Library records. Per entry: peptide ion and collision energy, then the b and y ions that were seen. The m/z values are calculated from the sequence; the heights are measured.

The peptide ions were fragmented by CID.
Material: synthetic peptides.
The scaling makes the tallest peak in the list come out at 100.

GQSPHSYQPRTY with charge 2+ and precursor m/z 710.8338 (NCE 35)
273.12 3 b3
283.13 1 y2
370.17 2 b4
379.17 1 b7(2+)
414.21 1 y6(2+)
439.23 3 y3
443.20 1 b8(2+)
507.23 11 b5
526.25 69 y8(2+)
536.28 84 y4
569.77 8 b10(2+)
574.78 100 y9(2+)
594.26 7 b6
618.29 31 y10(2+)
620.30 11 b11(2+)
664.34 31 y5
682.32 1 y11(2+)
757.33 13 b7
827.40 30 y6
885.38 41 b8
914.44 55 y7
982.44 1 b9
1051.50 12 y8
1138.54 1 b10
1148.55 25 y9
1235.58 9 y10

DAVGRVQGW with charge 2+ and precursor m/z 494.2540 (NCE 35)
187.07 21 b2
205.10 13 y1
262.12 51 y2
286.14 24 b3
343.16 2 b4
351.69 1 y6(2+)
363.70 1 b7(2+)
390.18 11 y3
401.22 100 y7(2+)
436.74 2 y8(2+)
489.25 1 y4
499.26 1 b5
598.33 20 b6
645.35 3 y5
702.37 100 y6
726.39 79 b7
783.41 20 b8
801.44 16 y7

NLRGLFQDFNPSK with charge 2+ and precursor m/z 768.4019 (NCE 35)
228.13 3 b2
234.14 3 y2
331.20 43 y3
354.17 1 y6(2+)
384.24 11 b3
415.24 3 b7(2+)
418.20 1 y7(2+)
441.26 4 b4
445.24 5 y4
546.29 5 b9(2+)
548.28 6 y9(2+)
554.34 17 b5
592.31 80 y5
603.31 19 b10(2+)
651.83 11 b11(2+)
654.84 17 y11(2+)
695.35 28 b12(2+)
701.41 21 b6
707.34 21 y6
711.38 31 y12(2+)
829.47 19 b7
835.39 9 y7
944.49 100 b8
982.46 8 y8
1091.56 19 b9
1095.55 4 y9
1152.57 11 y10
1205.61 96 b10
1302.66 1 b11
1308.67 2 y11
1389.69 12 b12
1421.75 1 y12

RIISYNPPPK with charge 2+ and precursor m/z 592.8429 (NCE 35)
244.17 7 y2
270.19 1 b2
276.66 1 y5(2+)
317.19 1 b5(2+)
341.22 23 y3
358.19 1 y6(2+)
374.21 3 b6(2+)
383.28 5 b3
401.71 1 y7(2+)
422.74 3 b7(2+)
438.27 54 y4
458.25 1 y8(2+)
470.31 4 b4
471.26 4 b8(2+)
519.79 2 b9(2+)
552.31 3 y5
633.37 8 b5
715.38 1 y6
747.41 100 b6
802.41 2 y7
844.47 15 b7
915.49 2 y8
941.52 2 b8
1028.58 3 y9
1038.57 1 b9

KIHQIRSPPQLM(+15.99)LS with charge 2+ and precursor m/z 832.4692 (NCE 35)
242.19 1 b2
366.17 2 y3
379.25 8 b3
432.26 1 b7(2+)
479.25 2 y4
507.30 4 b4
529.32 5 b9(2+)
579.32 1 y10(2+)
593.35 8 b10(2+)
607.31 1 y5
620.39 10 b5
643.35 1 y11(2+)
649.89 26 b11(2+)
704.36 11 y6
711.88 65 y12(2+)
723.41 66 b12(2+)
768.42 23 y13(2+)
776.49 33 b6
779.95 100 b13(2+)
801.42 69 y7
863.52 34 b7
888.45 18 y8
960.57 6 b8
1044.55 29 y9
1057.63 5 b9
1157.63 24 y10
1185.69 13 b10
1285.69 16 y11
1298.77 10 b11
1422.75 7 y12
1445.80 1 b12
1535.84 1 y13

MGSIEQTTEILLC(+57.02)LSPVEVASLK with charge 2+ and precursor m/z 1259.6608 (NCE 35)
389.19 1 b4
418.27 4 y4
517.33 4 y5
518.23 1 b5
646.29 8 b6
646.38 8 y6
658.37 1 y12(2+)
745.45 1 y7
747.33 2 b7
771.45 1 y14(2+)
842.50 79 y8
848.38 3 b8
886.50 1 y16(2+)
929.53 96 y9
977.42 9 b9
1042.61 42 y10
1065.57 1 y19(2+)
1090.51 17 b10
1165.63 1 y21(2+)
1194.14 2 y22(2+)
1202.64 100 y11
1203.59 73 b11
1315.73 61 y12
1316.68 59 b12
1428.81 64 y13
1476.71 16 b13
1541.90 26 y14
1589.79 25 b14
1670.94 9 y15
1676.82 27 b15
1771.99 11 y16
1773.88 1 b16
1872.94 8 b17
1873.04 8 y17

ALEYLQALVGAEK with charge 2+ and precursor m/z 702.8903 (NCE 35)
276.16 11 y2
308.69 1 y6(2+)
314.17 6 b3
344.21 1 y7(2+)
347.19 23 y3
404.21 100 y4
408.23 1 y8(2+)
477.23 18 b4
503.28 47 y5
546.31 5 y10(2+)
590.32 47 b5
610.83 20 y11(2+)
616.37 38 y6
667.37 9 y12(2+)
687.40 48 y7
718.38 16 b6
789.41 52 b7
815.46 48 y8
902.50 43 b8
928.55 28 y9
1001.57 96 b9
1058.59 33 b10
1091.61 36 y10
1129.63 29 b11
1220.65 12 y11
1258.67 22 b12

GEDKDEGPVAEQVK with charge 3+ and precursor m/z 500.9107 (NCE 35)
147.11 2 y1
187.07 9 b2
215.60 1 b4(2+)
246.18 3 y2
252.14 1 y4(2+)
273.11 1 b5(2+)
287.66 5 y5(2+)
302.10 2 b3
337.20 2 y6(2+)
337.64 2 b6(2+)
366.15 3 b7(2+)
374.24 5 y3
385.72 68 y7(2+)
414.23 1 y8(2+)
414.67 41 b8(2+)
430.19 4 b4
464.21 33 b9(2+)
503.28 1 y4
536.27 1 y10(2+)
545.22 5 b5
564.25 3 b11(2+)
574.32 100 y5
600.32 5 y11(2+)
628.28 5 b12(2+)
657.83 51 y12(2+)
673.39 24 y6
674.26 15 b6
677.81 15 b13(2+)
722.35 1 y13(2+)
731.28 35 b7
770.44 5 y7
827.46 1 y8
828.34 1 b8
927.41 4 b9
998.44 1 b10
1071.53 1 y10
1127.49 1 b11
1255.54 1 b12

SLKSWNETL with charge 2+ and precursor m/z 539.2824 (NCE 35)
201.12 19 b2
233.15 36 y2
329.22 23 b3
358.69 1 b6(2+)
362.19 9 y3
416.25 5 b4
423.21 9 b7(2+)
439.22 1 y7(2+)
473.74 100 b8(2+)
476.24 20 y4
495.77 3 y8(2+)
602.33 29 b5
662.31 4 y5
716.37 16 b6
749.35 53 y6
845.42 71 b7
877.44 64 y7
946.46 44 b8

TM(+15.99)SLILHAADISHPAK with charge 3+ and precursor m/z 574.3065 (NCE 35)
218.15 1 y2
226.63 1 y4(2+)
249.09 7 b2
270.15 1 y5(2+)
315.20 6 y3
326.69 1 y6(2+)
336.12 2 b3
384.21 1 y7(2+)
406.72 5 b7(2+)
442.24 5 b8(2+)
449.21 1 b4
452.26 2 y4
455.24 2 y9(2+)
477.76 3 b9(2+)
523.77 7 y10(2+)
535.27 6 b10(2+)
539.29 6 y5
562.29 11 b5
580.31 1 y11(2+)
591.81 1 b11(2+)
635.33 2 b12(2+)
636.86 12 y12(2+)
652.38 4 y6
675.37 2 b6
693.40 10 y13(2+)
703.86 2 b13(2+)
736.91 100 y14(2+)
752.38 1 b14(2+)
767.40 6 y7
787.90 2 b15(2+)
810.43 5 y15(2+)
812.43 1 b7
838.44 7 y8
883.47 1 b8
909.48 7 y9
954.51 1 b9
1046.54 2 y10
1069.53 1 b10
1159.62 1 y11
1182.62 1 b11
1269.65 1 b12

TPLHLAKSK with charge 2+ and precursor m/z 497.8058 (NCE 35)
147.11 3 y1
199.11 15 b2
217.14 2 y4(2+)
225.13 1 b4(2+)
234.14 25 y2
273.68 1 y5(2+)
312.19 19 b3
317.19 1 b6(2+)
342.21 34 y6(2+)
362.24 10 y3
381.24 8 b7(2+)
398.76 87 y7(2+)
424.75 10 b8(2+)
433.28 55 y4
447.28 74 y8(2+)
449.25 33 b4
546.36 56 y5
562.33 32 b5
633.37 32 b6
683.42 100 y6
761.47 46 b7
796.50 36 y7
848.50 22 b8
893.56 2 y8